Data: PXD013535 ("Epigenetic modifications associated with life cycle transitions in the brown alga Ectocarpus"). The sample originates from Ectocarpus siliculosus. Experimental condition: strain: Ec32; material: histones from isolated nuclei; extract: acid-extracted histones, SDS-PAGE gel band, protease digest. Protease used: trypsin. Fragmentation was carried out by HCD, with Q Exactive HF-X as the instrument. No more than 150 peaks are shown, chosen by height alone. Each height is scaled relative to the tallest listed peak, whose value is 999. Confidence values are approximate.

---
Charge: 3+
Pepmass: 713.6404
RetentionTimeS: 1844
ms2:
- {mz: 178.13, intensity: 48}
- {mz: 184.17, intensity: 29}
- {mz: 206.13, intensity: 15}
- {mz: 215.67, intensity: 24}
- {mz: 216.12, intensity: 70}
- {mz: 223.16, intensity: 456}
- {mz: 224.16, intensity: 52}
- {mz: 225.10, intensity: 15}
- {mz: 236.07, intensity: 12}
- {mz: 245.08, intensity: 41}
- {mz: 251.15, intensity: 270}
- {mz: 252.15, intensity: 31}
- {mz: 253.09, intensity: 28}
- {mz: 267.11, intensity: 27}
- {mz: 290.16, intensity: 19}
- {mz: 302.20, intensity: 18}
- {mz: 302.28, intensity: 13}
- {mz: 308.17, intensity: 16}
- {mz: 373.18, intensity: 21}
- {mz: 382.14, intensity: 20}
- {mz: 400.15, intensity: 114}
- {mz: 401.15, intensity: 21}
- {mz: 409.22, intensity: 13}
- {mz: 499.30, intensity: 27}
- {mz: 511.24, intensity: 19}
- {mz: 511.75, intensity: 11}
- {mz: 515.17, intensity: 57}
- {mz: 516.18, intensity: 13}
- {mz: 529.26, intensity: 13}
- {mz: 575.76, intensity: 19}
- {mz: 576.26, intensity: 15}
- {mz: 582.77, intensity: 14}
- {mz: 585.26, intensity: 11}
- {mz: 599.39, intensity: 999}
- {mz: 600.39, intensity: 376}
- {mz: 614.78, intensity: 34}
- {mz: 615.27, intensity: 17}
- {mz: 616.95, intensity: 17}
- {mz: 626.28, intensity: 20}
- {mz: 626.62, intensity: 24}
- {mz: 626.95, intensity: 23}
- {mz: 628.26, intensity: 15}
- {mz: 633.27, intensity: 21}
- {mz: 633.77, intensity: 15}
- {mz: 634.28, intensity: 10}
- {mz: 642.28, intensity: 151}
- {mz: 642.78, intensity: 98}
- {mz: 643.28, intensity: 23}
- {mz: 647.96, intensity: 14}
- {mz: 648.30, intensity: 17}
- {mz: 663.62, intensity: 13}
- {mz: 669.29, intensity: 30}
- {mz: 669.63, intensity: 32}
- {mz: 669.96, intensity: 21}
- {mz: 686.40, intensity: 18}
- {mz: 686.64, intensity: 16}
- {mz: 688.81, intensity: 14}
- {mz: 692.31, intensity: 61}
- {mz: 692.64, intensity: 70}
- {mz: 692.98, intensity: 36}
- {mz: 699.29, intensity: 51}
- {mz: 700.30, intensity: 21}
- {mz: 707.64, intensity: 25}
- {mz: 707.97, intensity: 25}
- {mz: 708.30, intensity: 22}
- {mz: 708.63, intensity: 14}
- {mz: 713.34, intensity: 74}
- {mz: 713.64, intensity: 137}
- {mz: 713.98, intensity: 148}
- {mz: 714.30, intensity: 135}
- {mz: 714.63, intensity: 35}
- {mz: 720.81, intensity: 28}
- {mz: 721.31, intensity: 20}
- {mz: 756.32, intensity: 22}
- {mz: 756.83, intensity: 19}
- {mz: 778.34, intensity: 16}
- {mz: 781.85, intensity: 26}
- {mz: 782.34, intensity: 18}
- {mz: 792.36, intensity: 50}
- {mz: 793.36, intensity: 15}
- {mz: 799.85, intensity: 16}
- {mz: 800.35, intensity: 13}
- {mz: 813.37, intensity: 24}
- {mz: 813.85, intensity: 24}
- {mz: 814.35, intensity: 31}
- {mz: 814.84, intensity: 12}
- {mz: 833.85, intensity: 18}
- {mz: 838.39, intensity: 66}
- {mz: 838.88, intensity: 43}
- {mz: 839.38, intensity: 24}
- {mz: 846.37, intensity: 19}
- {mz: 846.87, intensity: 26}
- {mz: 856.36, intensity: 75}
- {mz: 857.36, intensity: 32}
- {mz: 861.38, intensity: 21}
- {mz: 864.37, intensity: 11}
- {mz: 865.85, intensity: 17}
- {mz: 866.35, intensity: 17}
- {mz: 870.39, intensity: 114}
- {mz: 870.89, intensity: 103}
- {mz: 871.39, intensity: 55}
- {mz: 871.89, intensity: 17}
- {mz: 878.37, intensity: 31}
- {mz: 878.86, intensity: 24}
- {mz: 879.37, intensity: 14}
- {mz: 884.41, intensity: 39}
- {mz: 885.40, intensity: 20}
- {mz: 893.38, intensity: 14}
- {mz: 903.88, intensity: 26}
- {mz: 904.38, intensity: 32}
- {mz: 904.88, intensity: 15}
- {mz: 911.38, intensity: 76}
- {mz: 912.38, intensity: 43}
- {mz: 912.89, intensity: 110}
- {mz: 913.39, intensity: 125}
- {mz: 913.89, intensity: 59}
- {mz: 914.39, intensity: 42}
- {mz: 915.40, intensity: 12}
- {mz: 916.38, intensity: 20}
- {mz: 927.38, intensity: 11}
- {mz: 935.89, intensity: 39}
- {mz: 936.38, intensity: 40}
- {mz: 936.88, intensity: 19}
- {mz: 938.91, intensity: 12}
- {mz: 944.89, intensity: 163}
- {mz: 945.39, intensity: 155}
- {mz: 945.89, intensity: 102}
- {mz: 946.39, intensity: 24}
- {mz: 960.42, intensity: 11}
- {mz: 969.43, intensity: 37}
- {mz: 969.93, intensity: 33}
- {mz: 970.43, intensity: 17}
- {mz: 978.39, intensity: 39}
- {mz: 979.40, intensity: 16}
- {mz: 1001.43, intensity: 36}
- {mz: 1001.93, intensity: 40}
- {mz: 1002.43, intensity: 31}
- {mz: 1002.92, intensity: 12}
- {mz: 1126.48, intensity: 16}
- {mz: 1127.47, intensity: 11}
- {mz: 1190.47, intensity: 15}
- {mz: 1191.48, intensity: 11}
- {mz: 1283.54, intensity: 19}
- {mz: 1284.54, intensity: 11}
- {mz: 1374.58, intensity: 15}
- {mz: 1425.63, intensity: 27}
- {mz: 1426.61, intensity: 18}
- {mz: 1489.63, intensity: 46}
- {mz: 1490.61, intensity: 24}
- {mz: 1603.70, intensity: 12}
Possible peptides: {"HIGTGGM[Oxidation]ADTRDPDALDHED": "99%"}
Mods: oxidation on M7; Calculated mass: 2137.8971 Da; Error: +1.1 ppm; Share of listed intensity explained: 56%; Observed mass: 2137.899 Da; Specificity: one end was not made by the enzyme; Order not fixed by the main ion series: G5-D9, T10-D12, P13-D14, E19-D20
Assignments: a2 223.16 | a2 isotope 224.16 | int. DH-CO 225.10 | y2-H2O 245.08 | b2 251.15 | b2 isotope 252.15 | int. DH 253.09 | int. HE 267.11 | b3-H2O 290.16 | b3 308.17 | int. DTR 373.18 | y3-H2O 382.14 | y3 400.15 | y3 isotope 401.15 | b4 409.22 | y4 515.17 | y4 isotope 516.18 | b12++ 614.78 | b12++ isotope 615.27 | y5 628.26 | y11-H2O++ 633.27 | y11-H2O++ isotope 633.77 | y11-H2O++ 2nd isotope 634.28 | y11++ 642.28 | y11++ isotope 642.78 | prec-CH4SO+++ 692.31 | prec-CH4SO+++ isotope 692.64 | prec-CH4SO+++ 2nd isotope 692.98 | y6 699.29 | y6 isotope 700.30 | prec-H2O+++ 707.64 | prec-NH3+++ 707.97 | prec-NH3+++ isotope 708.30 | prec-NH3+++ 2nd isotope 708.63 | prec+++ 713.64 | prec+++ isotope 713.98 | b14++ 720.81 | b14++ isotope 721.31 | b15++ 756.32 | b15++ isotope 756.83 | b9-CH4SO 792.36 | b9-CH4SO isotope 793.36 | y16-CH4SO++ 833.85 | b9 856.36 | b9 isotope 857.36 | b17-H2O++ 861.38 | y16++ 865.85 | b17++ 870.39 | b17++ isotope 870.89 | b17++ 2nd isotope 871.39 | b17++ 3rd isotope 871.89 | y8 911.38 | y8 isotope 912.38 | y18-CH4SO++ 912.89 | y18-CH4SO++ isotope 913.39 | y18-CH4SO++ 2nd isotope 913.89 | y18-CH4SO++ 3rd isotope 914.39 | y17++ 916.38 | y18-H2O++ 935.89 | y18-H2O++ isotope 936.38 | y18-H2O++ 2nd isotope 936.88 | b18++ 938.91 | y18++ 944.89 | y18++ isotope 945.39 | y18++ 2nd isotope 945.89 | y18++ 3rd isotope 946.39 | y19-CH4SO++ 969.43 | y19-CH4SO++ isotope 969.93 | y19-CH4SO++ 2nd isotope 970.43 | y19++ 1001.43 | y19++ isotope 1001.93 | y19++ 2nd isotope 1002.43 | y11 1283.54 | y11 isotope 1284.54